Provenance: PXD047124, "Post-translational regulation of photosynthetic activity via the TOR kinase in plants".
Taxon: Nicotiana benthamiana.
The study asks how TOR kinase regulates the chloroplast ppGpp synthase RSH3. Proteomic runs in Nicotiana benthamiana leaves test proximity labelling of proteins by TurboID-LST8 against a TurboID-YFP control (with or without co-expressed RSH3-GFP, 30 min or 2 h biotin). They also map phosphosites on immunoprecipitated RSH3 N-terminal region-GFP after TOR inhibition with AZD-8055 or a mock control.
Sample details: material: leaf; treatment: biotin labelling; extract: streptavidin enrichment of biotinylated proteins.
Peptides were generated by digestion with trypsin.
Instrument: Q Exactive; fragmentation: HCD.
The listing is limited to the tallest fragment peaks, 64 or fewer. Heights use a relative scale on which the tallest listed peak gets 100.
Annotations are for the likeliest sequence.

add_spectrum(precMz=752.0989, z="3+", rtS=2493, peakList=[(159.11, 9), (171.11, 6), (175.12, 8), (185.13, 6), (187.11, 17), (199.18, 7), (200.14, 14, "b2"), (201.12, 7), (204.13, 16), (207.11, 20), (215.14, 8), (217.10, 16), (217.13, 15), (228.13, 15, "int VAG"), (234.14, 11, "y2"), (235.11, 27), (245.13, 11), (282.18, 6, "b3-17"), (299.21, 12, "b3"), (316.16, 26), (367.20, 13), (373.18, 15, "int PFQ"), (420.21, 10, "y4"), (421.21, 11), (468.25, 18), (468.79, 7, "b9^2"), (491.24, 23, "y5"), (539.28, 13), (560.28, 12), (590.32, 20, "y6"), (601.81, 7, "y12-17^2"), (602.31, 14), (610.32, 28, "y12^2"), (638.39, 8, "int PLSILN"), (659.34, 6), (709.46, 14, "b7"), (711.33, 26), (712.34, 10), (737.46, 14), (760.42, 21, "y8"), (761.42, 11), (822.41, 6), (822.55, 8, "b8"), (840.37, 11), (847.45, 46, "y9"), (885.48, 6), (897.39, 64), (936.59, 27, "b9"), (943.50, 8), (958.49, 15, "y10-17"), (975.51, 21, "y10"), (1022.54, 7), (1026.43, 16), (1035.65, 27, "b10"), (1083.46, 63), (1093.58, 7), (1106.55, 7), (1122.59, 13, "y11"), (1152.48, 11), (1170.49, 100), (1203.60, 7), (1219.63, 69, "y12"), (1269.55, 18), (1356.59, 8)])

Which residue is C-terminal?
K = lysine.

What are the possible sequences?
AKVPLSILNVPFQSGIVAGESK
Probability correct: 0.99
Further peaks fit a co-eluting peptide: FSVSGEGEGDATYGK/2 at m/z 752.33, with y2 at 204.13, b2 at 235.11, y3 at 367.20, b4 at 421.21, y4 at 468.25, y5 at 539.28, y7 at 711.33, y8 at 840.37, y9 at 897.39, y10 at 1026.43, y11 at 1083.46, y12 at 1170.49, y14 at 1356.59